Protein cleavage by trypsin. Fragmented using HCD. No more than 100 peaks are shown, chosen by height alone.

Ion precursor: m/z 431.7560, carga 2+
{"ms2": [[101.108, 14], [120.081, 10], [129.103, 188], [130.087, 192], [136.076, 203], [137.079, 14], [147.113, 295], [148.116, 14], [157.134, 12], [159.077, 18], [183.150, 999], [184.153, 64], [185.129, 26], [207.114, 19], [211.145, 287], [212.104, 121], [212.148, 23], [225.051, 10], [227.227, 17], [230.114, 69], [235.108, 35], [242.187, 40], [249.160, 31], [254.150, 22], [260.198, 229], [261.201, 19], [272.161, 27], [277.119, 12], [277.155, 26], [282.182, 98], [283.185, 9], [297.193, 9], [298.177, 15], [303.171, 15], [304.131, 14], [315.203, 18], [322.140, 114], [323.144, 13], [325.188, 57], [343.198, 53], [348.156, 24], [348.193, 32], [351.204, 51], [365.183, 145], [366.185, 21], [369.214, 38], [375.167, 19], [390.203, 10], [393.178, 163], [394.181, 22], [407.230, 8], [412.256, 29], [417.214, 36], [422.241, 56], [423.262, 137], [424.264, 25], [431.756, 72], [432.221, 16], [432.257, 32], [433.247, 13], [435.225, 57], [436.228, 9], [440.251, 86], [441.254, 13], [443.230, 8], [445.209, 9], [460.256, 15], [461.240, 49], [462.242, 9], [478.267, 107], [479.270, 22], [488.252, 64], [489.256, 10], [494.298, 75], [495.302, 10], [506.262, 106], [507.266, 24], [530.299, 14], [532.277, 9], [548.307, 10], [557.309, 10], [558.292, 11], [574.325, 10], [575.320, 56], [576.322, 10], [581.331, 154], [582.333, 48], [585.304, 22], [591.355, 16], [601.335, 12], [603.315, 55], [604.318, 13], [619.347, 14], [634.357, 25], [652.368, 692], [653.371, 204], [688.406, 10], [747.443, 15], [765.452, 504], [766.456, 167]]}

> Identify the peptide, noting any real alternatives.
PLASAYLK
ID confidence: 0.99

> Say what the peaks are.
147.113: y1
260.198: y2
423.262: y3
494.298: y4
581.331: y5
652.368: y6
765.452: y7
211.145: b2
282.182: b3
369.214: b4
440.251: b5
603.315: b6
129.103: y1-H2O
130.087: y1-NH3
242.187: y2-H2O
634.357: y6-H2O
747.443: y7-H2O
351.204: b4-H2O
422.241: b5-H2O
585.304: b6-H2O
183.150: a2
412.256: a5
575.320: a6
431.756: precursor++
157.134: LA-CO internal
159.077: AS internal
185.129: LA internal
207.114: AY-CO internal
212.104: ASA-H2O internal
230.114: ASA internal
235.108: AY internal
249.160: YL-CO internal
254.150: LAS-H2O internal
272.161: LAS internal
277.155: YL internal
304.131: SAY-H2O internal
322.140: SAY internal
343.198: LASA internal
348.193: AYL internal
393.178: ASAY internal
435.225: SAYL internal
101.108: immonium K
136.076: immonium Y
137.079: immonium Y M+1
148.116: y1 M+1
184.153: a2 M+1
212.148: b2 M+1
261.201: y2 M+1
283.185: b3 M+1
323.144: SAY internal M+1
394.181: ASAY internal M+1
424.264: y3 M+1
432.257: precursor++ M+1
436.228: SAYL internal M+1
441.254: b5 M+1
495.302: y4 M+1
576.322: a6 M+1
582.333: y5 M+1
604.318: b6 M+1
653.371: y6 M+1
766.456: y7 M+1

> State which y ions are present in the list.
y1, y2, y3, y4, y5, y6 and y7.

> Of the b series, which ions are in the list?
b2, b3, b4, b5 and b6.

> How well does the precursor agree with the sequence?
From the calculated m/z, 431.7553, an error of +1.7 ppm follows.